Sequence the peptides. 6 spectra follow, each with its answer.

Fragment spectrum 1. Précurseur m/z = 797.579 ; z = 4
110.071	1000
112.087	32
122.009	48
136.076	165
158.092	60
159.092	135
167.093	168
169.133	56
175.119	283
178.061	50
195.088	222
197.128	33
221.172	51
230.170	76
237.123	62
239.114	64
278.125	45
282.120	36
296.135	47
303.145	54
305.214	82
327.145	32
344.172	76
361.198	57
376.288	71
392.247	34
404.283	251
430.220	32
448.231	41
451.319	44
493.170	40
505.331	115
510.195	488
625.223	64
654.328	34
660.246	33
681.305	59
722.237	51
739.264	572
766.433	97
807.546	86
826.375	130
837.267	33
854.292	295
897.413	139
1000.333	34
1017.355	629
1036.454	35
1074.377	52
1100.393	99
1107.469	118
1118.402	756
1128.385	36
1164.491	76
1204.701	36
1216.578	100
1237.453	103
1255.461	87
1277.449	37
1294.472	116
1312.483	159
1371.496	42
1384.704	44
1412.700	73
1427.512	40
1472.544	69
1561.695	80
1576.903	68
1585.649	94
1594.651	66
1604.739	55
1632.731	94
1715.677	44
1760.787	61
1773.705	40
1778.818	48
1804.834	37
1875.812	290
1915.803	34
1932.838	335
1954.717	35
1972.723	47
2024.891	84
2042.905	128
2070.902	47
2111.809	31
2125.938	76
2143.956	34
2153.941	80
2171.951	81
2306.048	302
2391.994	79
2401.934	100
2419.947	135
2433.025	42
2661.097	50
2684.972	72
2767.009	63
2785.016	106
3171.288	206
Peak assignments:
110.071	immonium H
112.087	immonium R-NH3
136.076	immonium Y
158.092	y1-NH3
159.092	immonium W
167.093	int(GH-CO)
169.133	int(PV-CO)
175.119	y1
195.088	int(GH)
197.128	int(PV)
239.114	int(HT)
278.125	int(GHT-H2O)
296.135	int(GHT)
305.214	whole tag
344.172	y2-NH3
361.198	y2
376.288	a1
404.283	b1
448.231	int(GAYR)
493.170	y3-NH3
505.331	b2
510.195	y3
625.223	y4
654.328	b3
660.246	int(PVC[+45.9877]AQD)
722.237	y5-NH3
739.264	y5
826.375	b5
837.267	y6-NH3
854.292	y6
897.413	b6
1000.333	y7-NH3
1017.355	y7
1100.393	y8-H2O
1118.402	y8
1216.578	b8
1237.453	y9-H2O
1255.461	y9
1294.472	y10-H2O
1312.483	y10
1384.704	a10
1412.700	b10
1427.512	y11
1561.695	b11
1604.739	a12
1632.731	b12
1760.787	b13
1875.812	b14
1915.803	b15-NH3
1932.838	b15
2401.934	y20-NH3
2661.097	b21-NH3
2767.009	y23-NH3
Rank 1: [+304.2071]-VTC[+45.9877]DGAYRPVC[+45.9877]AQDGHTYDNDC[+45.9877]WR
Chance of being right: 90%

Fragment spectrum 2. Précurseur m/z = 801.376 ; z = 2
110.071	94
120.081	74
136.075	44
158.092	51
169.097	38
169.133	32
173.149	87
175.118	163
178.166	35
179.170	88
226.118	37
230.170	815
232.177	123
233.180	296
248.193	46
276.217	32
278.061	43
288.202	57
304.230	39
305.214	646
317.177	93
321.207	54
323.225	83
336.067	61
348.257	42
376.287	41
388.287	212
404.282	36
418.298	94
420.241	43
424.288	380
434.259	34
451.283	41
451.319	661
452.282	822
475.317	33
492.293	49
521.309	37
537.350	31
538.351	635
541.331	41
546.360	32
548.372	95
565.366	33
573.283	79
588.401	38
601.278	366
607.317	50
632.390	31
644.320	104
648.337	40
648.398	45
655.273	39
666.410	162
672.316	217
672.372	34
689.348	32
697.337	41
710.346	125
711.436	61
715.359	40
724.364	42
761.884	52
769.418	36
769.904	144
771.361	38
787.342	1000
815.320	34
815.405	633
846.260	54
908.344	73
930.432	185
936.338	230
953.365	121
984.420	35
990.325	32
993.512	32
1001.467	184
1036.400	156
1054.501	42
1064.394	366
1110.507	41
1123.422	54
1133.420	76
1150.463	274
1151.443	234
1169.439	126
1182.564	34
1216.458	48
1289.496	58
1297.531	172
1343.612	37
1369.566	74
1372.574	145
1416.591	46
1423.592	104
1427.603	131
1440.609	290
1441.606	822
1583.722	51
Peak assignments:
120.081	immonium F
278.061	int(C[+45.9877]Q)
305.214	whole tag
336.067	int(C[+45.9877]AD)
424.288	a1
451.319	y1
452.282	b1
538.351	y2
573.283	a2
601.278	b2
644.320	a3
648.398	y3-H2O
666.410	y3
672.316	b3
787.342	b4
815.405	y4
908.344	a5
930.432	y5
936.338	b5
1001.467	y6
1036.400	a6
1064.394	b6
1133.420	b7-H2O
1150.463	y7
Rank 1: [+304.2071]-FC[+45.9877]ADC[+45.9877]QSK[+304.2071]
Chance of being right: 90%

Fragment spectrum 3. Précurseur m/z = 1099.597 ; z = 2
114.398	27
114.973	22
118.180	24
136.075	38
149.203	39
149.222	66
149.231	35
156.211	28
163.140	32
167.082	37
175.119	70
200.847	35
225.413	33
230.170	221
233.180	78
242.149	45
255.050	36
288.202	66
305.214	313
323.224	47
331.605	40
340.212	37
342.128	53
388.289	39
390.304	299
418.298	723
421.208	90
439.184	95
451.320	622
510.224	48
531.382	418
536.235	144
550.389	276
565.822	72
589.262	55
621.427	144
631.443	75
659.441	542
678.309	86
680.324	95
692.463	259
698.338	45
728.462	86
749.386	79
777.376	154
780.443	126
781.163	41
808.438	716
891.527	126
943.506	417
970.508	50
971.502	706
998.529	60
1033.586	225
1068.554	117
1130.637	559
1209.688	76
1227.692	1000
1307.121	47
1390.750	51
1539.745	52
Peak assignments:
136.075	immonium Y
242.149	int(LQ)
305.214	whole tag
342.128	int(PED)
390.304	a1
418.298	b1
421.208	int(PPPE)
439.184	int(PPED)
451.320	y1
531.382	b2
536.235	int(PPPED)
550.389	y2
565.822	y8++
621.427	y3
631.443	a3
659.441	b3
692.463	y4
780.443	a4
808.438	b4
943.506	a5
971.502	b5
1033.586	y7
1068.554	b6
1130.637	y8
1209.688	y9-H2O
1227.692	y9
1390.750	y10
1539.745	y11
Rank 1: [+304.2071]-LLQC[+45.9877]YPPPEDAAVK[+304.2071]
Chance of being right: 90%

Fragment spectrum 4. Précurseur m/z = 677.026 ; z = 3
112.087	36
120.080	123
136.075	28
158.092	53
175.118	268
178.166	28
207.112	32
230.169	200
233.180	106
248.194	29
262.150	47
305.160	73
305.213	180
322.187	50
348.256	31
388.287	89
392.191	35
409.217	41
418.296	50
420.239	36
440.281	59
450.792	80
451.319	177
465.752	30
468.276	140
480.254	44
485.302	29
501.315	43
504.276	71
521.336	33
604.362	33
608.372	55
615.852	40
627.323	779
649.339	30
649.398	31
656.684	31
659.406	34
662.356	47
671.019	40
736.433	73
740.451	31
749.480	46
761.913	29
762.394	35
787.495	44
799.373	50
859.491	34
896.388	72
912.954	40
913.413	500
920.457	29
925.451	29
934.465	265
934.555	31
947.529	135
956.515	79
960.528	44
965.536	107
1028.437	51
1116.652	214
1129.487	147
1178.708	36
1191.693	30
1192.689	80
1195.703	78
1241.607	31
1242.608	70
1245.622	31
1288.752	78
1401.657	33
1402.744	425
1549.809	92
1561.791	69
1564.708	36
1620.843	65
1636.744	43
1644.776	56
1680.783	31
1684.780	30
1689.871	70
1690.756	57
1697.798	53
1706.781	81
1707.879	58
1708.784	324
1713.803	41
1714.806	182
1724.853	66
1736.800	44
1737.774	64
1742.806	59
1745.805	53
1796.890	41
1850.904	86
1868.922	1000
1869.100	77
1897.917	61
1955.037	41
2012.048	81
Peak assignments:
112.087	immonium R-NH3
120.080	immonium F
136.075	immonium Y
158.092	y1-NH3
175.118	y1
305.160	y2-NH3
305.213	whole tag
322.187	y2
392.191	y3-NH3
409.217	y3
440.281	a1
450.792	b2++
468.276	b1
480.254	y4
501.315	b3++
615.852	b5++
627.323	y5
671.019	parent-H2O+++
799.373	y7
896.388	y8-NH3
913.413	y8
1028.437	y9
1116.652	b4
1129.487	y10
1402.744	b7
1549.809	b8
1561.791	y11
1620.843	b9
1689.871	b10-H2O
1707.879	b10
Rank 1: [TMTpro]-YK[TMTpro]TDNGDFASFR
Chance of being right: 99%

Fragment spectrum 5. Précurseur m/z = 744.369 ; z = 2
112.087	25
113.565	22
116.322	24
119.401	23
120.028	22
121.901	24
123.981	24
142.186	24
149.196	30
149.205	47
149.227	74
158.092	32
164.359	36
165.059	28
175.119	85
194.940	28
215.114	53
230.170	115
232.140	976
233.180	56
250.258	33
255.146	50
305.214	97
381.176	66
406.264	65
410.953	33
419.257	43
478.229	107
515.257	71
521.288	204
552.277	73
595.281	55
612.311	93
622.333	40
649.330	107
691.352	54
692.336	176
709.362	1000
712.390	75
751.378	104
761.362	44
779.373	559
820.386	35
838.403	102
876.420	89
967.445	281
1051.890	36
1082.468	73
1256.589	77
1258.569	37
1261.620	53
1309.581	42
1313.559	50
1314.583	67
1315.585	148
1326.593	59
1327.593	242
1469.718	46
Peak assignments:
112.087	immonium R-NH3
158.092	y1-NH3
175.119	y1
215.114	y2-NH3
232.140	y2
305.214	whole tag
381.176	int(PPAD)
406.264	b1
478.229	int(PPPAD)
515.257	y5
521.288	b2
595.281	y6-NH3
612.311	y6
622.333	a3
691.352	y7-H2O
692.336	y7-NH3
709.362	y7
751.378	a4
761.362	b4-H2O
779.373	b4
820.386	y8-H2O
838.403	y8
876.420	b5
967.445	y9
1082.468	y10
1256.589	b9
Rank 1: [TMTpro]-TDEEPPPADGR
Chance of being right: 99%

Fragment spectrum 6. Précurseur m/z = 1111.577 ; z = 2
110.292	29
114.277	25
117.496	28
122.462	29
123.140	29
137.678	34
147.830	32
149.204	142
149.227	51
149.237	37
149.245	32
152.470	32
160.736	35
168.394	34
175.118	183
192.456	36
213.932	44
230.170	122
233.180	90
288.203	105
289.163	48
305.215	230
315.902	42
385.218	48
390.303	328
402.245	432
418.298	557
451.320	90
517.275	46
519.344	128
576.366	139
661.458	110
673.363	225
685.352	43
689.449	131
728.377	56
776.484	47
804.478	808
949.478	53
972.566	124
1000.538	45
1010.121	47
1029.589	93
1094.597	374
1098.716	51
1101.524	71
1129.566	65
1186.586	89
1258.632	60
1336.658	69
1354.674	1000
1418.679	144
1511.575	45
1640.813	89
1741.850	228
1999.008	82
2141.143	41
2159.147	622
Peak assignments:
175.118	y1
289.163	y2
305.215	whole tag
385.218	y3-NH3
390.303	a1
402.245	y3
418.298	b1
517.275	y4
519.344	b2
576.366	b3
661.458	a4
673.363	y6
689.449	b4
776.484	a5
804.478	b5
949.478	y8
972.566	b7
1029.589	b8
1129.566	y10-CH4SO
1186.586	y11-CH4SO
1354.674	y13-CH4SO
1418.679	y13
Rank 1: [TMTpro]-ITGLDPAGPM[Oxidation]FEGVDINR
Chance of being right: 99%

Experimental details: Species sampled: Mus musculus. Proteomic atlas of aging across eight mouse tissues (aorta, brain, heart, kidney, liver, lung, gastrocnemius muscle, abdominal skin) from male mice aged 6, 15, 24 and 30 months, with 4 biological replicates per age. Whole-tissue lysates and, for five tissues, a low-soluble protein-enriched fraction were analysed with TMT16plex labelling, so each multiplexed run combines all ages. The protease used was trypsin. MS/MS acquired on Orbitrap Fusion Lumos.